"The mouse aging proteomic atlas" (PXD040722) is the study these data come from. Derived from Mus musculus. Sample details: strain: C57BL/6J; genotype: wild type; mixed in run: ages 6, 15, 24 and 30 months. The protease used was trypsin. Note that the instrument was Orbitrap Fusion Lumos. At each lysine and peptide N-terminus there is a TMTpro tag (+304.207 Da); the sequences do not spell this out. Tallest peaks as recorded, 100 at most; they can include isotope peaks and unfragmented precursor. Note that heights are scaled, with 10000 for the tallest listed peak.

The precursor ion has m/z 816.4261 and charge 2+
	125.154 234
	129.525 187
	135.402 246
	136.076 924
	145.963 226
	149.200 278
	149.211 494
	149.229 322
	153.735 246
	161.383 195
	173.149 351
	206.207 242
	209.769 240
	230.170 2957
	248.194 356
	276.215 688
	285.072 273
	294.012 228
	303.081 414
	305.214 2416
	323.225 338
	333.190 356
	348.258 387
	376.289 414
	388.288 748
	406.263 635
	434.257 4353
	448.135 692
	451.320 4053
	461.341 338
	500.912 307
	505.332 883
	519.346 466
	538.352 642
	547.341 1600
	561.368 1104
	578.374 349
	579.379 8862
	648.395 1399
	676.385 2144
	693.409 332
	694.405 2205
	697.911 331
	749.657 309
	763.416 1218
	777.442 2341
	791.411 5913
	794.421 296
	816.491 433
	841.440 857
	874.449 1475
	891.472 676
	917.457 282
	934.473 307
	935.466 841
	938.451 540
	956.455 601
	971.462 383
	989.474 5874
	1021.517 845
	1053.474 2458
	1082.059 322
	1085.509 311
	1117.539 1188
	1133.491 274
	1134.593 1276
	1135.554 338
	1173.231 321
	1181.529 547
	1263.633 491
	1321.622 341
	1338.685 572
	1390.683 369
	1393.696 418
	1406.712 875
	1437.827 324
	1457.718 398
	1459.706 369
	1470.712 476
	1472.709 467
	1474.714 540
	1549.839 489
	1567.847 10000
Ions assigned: y1 +K (451.320) | y2 +Q (579.379) | y3 +N(+0.98) (694.405) | y4 +M(+15.99) (841.440) | y6 +ED (1085.509) | b1 +E (434.257) | b2 +L (547.341) | b3 +E (676.385) | b4 +D (791.411) | b5 +M(+15.99) (938.451) | b6 +N(+0.98) (1053.474) | b7 +Q (1181.529) | y2-H2O (561.368) | y4-CH4SO (777.442) | y6-CH4SO (1021.517) | y7-CH4SO (1134.593) | b5-CH4SO (874.449) | b6-CH4SO (989.474) | b7-CH4SO (1117.539) | a1 (406.263) | a2 (519.346) | a3 (648.395) | a4 (763.416) | tag ion (305.214)
Ranked matches: {"ELEDM(+15.99)N(+0.98)QK": 0.99}
Modified residues: oxidation on M5 and deamidation on N6; Chemical formula: C56[13C]14H116N12[15N]4O25S; Precursor mass error: +0.4 ppm; Bonds covered: 7 of 7; Source protein: Troponin I, fast skeletal muscle (Tnni2, P13412); Position in protein: 92-99; Order taken from the database: none